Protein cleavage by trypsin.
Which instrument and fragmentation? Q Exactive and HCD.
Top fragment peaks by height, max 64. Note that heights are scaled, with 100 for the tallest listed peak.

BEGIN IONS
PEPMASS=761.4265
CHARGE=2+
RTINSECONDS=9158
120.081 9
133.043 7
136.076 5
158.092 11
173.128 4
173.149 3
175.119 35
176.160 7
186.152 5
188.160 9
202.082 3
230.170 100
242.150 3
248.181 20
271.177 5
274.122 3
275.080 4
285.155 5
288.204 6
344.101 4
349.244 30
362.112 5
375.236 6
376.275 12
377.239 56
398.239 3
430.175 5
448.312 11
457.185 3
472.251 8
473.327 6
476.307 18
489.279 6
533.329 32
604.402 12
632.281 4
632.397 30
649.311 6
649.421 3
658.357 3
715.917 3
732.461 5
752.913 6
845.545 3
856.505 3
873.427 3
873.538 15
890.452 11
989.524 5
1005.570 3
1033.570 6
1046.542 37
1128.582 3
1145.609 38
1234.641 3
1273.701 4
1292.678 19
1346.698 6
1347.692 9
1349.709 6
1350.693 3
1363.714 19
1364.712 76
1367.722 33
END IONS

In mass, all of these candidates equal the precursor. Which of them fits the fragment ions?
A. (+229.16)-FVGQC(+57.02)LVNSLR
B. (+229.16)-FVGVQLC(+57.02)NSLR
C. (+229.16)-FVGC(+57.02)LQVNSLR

Option B.

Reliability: 0.99
Peaks accounted for: {"imm. F": 120.081, "imm. C(cam)": 133.043, "y1-NH3": 158.092, "y1": 175.119, "internal-NS": 202.082, "whole tag": 230.170, "internal-QL": 242.150, "y2-NH3": 271.177, "internal-LC(+57.02)": 274.122, "internal-C(+57.02)N": 275.080, "internal-GVQ": 285.155, "y2": 288.204, "internal-C(+57.02)NS-H2O": 344.101, "a1": 349.244, "internal-C(+57.02)NS": 362.112, "y3": 375.236, "b1": 377.239, "internal-GVQL": 398.239, "a2": 448.312, "y4-NH3": 472.251, "b2": 476.307, "y4": 489.279, "b3": 533.329, "a4": 604.402, "y5-NH3": 632.281, "b4": 632.397, "y5": 649.311, "parent-NH3^2": 752.913, "a6": 845.545, "y7-NH3": 873.427, "b6": 873.538, "y7": 890.452, "y8": 989.524, "a7": 1005.570, "b7": 1033.570, "y9": 1046.542, "y10-NH3": 1128.582, "y10": 1145.609, "b9": 1234.641}